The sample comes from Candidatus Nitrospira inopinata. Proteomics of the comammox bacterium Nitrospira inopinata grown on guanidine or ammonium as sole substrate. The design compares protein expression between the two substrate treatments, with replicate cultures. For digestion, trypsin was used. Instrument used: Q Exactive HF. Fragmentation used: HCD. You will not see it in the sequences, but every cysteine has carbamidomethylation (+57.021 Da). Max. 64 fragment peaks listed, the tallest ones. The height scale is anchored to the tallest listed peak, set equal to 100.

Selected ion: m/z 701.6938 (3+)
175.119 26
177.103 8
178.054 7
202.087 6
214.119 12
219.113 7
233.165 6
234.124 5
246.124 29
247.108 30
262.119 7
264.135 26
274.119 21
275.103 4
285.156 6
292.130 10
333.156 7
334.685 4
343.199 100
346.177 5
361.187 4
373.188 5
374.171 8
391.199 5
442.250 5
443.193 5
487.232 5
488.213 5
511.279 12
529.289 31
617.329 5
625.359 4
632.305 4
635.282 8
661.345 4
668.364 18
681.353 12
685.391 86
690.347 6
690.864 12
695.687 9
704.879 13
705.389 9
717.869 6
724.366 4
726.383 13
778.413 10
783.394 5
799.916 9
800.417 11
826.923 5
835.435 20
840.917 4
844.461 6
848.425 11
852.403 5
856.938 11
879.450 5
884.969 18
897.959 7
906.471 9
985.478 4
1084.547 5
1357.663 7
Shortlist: {"QYVNFAFYK(+43.01)VDPAWRR": "high, 85%", "other": "very low, 15%"}
Formula: C100H139N27O24 | Monoisotopic mass: 2102.0486 Da | Precursor error: +5.2 ppm | Matched intensity: 64% | Cleavages seen: 9 of 15 | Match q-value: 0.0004
Matched peaks:
175.119	y1
214.119	internal-VN
219.113	internal-FA
234.124	internal-NF-CO
262.119	internal-NF
264.135	a2
274.119	b2-H2O
275.103	b2-NH3
292.130	b2
333.156	internal-NFA
334.685	y5-NH3²⁺
343.199	y5²⁺
361.187	internal-VNF
373.188	b3-H2O
374.171	b3-NH3
391.199	b3
487.232	b4-H2O
488.213	b4-NH3
511.279	internal-PAWR
617.329	y9²⁺
635.282	b5-NH3
668.364	y5-NH3
685.391	y5
690.864	y10²⁺
695.687	prec-H2O³⁺
717.869	y11-NH3²⁺
726.383	y11²⁺
783.394	y6-NH3
799.916	y12²⁺
800.417	y6
848.425	y13-NH3²⁺
852.403	b7-H2O
856.938	y13²⁺
897.959	y14-NH3²⁺
906.471	y14²⁺